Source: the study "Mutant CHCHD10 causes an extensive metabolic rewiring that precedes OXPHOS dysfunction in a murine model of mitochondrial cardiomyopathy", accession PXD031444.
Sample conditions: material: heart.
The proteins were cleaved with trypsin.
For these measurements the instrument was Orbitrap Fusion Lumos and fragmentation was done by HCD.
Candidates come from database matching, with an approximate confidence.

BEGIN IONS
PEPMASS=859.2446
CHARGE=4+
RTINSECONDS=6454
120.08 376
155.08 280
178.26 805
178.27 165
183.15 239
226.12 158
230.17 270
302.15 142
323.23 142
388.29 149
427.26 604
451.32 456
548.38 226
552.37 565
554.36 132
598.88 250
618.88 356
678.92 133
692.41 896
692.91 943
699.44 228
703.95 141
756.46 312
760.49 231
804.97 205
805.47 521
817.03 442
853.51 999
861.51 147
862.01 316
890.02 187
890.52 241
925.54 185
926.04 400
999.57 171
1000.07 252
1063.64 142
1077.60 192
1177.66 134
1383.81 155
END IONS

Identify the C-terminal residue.
Lysine, K.

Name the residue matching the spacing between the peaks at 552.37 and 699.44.
Delta = 147.07; match: phenylalanine (F) (residue mass 147.07).

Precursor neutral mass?
It is 3432.949 Da, since (m/z − 1.00728) × 4 gives that value.

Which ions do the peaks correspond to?
y1 +K(tmtpro) (451.32), y2 +T (552.37), y3 +F (699.44), y4 +G (756.46), y5 +P (853.51), y5^2+ (427.26), y7 +PI (1063.64), b4^2+ (554.36), b5^2+ +E (618.88), b6 +F (1383.81), b6^2+ (692.41), b8^2+ +PQ (804.97), b9^2+ +L (861.51), b10^2+ +G (890.02), b11^2+ +A (925.54), b16-17^2+ (1177.66), int. PG (155.08), int. PQ (226.12), int. PGF (302.15), F immonium (120.08), b6^2+ M+1 (692.91), b10^2+ M+1 (890.52), b11^2+ M+1 (926.04)

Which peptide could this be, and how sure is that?
(tmtpro)-ELQK(tmtpro)EFPQLGAFSSLSPIPGFTK(tmtpro)
Chance of being right: 99%

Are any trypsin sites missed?
1: after K4.

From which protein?
Malonyl-CoA decarboxylase, mitochondrial (Mlycd, Q99J39), residues 313 to 335.

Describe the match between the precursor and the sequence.
From the calculated m/z, 859.2442, an error of +0.4 ppm follows.